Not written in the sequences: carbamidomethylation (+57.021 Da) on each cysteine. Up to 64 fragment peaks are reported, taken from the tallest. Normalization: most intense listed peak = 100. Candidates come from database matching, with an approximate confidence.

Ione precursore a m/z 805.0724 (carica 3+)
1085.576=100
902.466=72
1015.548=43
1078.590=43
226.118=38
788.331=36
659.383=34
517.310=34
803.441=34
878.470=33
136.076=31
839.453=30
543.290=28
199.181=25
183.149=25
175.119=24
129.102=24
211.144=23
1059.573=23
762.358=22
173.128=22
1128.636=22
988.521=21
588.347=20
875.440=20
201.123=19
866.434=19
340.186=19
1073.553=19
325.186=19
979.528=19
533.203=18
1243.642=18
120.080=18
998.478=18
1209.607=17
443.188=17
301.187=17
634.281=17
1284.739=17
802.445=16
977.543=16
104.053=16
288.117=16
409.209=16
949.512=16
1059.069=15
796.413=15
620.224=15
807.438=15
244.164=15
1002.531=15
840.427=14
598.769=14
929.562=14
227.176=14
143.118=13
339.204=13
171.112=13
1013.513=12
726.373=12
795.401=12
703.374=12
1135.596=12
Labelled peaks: 104.053 -> imm M, 175.119 -> y1, 288.117 -> int. ESA, 340.186 -> int. PIE, 517.310 -> y5, 533.203 -> b5, 588.347 -> y6, 659.383 -> y7, 788.331 -> b8, 902.466 -> y9, 1015.548 -> y10, 1128.636 -> y11
Peptide: M[+15.9949]QDAASPAPIESALLNEAAGATIR (prob. 0.90)
Molecular formula: C101H169N29O37S
Mass error: -0.0 ppm
Bonds covered: 9 of 23
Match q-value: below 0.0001
Neutral mass: 2412.195 Da
Order not fixed by the main ion series: M1-A5, S6-A8, P9-A13, N16-E17, G20-I23
Probably co-isolated: IIAQGQDIYAVSAPIICEAVQR, 3+, precursor 805.76. Ions: 227.176 -> b2, 762.358 -> y6, 875.440 -> y7, 988.521 -> y8, 1002.531 -> b9, 1085.576 -> y9, 1243.642 -> y11

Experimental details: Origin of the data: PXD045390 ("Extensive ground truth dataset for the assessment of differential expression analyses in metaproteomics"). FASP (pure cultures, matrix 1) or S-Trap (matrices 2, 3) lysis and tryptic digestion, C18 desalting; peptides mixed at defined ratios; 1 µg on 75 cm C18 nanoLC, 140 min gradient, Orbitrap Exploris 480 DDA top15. The digestion used trypsin. Instrument: Orbitrap Exploris 480 (fragmentation by HCD).